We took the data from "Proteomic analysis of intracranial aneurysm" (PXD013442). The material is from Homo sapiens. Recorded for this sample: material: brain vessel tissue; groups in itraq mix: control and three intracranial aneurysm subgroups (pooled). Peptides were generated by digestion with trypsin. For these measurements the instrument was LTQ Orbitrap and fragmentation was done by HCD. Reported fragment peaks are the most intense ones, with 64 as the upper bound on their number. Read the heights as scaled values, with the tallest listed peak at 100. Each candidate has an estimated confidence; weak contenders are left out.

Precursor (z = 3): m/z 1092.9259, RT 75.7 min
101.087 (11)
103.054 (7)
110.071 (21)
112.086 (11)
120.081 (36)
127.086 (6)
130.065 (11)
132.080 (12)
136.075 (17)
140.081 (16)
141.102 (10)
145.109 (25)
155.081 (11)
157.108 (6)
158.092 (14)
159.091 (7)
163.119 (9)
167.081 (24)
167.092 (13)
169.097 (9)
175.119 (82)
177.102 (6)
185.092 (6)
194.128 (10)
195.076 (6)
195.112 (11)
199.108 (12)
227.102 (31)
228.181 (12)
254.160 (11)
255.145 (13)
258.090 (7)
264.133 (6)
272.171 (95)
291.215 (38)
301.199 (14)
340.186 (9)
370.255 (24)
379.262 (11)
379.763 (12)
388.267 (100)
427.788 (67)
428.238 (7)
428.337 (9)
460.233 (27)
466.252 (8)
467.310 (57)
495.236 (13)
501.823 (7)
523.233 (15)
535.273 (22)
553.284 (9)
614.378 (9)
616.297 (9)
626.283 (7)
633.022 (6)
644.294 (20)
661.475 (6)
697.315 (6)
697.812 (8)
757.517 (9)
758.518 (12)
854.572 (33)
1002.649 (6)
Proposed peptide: (+144.10)-THTC(+57.02)PPC(+57.02)PAPELLGGPSVFLFPPK(+144.10)PK(+144.10), probability 0.60
Peak labels: 110.071: imm. H; 120.081: imm. F; 145.109: whole tag; 291.215: y1; 340.186: internal PEL; 370.255: y2-H2O; 379.262: y4++; 388.267: y2; 427.788: y5++; 466.252: b3-H2O; 467.310: internal PPK(+144.10); 523.233: internal PPC(+57.02)PA; 614.378: internal FPPK(+144.10); 616.297: a4; 626.283: b4-H2O; 644.294: b4; 757.517: y4; 854.572: y5